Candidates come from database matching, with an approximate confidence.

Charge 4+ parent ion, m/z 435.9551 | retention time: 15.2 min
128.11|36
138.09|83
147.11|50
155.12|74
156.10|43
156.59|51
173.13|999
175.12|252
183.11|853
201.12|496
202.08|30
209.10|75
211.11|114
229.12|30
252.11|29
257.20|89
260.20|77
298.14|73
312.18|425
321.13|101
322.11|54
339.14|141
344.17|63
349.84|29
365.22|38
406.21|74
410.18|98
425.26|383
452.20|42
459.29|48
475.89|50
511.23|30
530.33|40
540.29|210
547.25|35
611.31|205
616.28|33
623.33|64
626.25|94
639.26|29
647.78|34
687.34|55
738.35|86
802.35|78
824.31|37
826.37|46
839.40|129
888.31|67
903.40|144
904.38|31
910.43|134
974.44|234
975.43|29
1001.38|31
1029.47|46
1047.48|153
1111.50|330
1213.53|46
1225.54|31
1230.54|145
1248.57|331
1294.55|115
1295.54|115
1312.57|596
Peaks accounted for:
y1: 175.12
y2: 312.18
y2++: 156.59
y3: 425.26
y4: 540.29
y5++: 344.17
y6: 802.35
y7: 903.40
y7++: 452.20
y8: 974.44
y9: 1111.50
y10: 1225.54
y11: 1312.57
y12+++: 475.89
b2: 229.12
y6-CH4SO: 738.35
y7-CH4SO: 839.40
y8-CH4SO: 910.43
y9-H2O++: 547.25
y11-CH4SO: 1248.57
y11-NH3: 1295.54
y11-H2O++: 647.78
b2-H2O: 211.11
b3-H2O: 298.14
a2: 201.12
int. SN: 202.08
int. HA: 209.10
int. NH: 252.11
int. SNH-H2O: 321.13
int. SNH: 339.14
int. SNHA: 410.18
Suggested sequence: EVSLSNHATDM[Oxidation]DIHR
Match confidence: 99%
Modifications: oxidation on M11
Formula: C70H113N23O27S
Backbone bonds with an ion: 13 of 14
Species: Sordaria macrospora
Precursor neutral mass: 1739.791 Da

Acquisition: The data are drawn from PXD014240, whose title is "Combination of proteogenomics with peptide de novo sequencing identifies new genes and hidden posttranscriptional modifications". The material is from Sordaria macrospora. Sample details: strain: R19027 (wild type); genotype: wild type; genome: PRJNA391581; material: mycelium; time: 7 days; medium: BMM liquid medium; method: trypsin digestion, pH 8. The digesting enzyme was trypsin.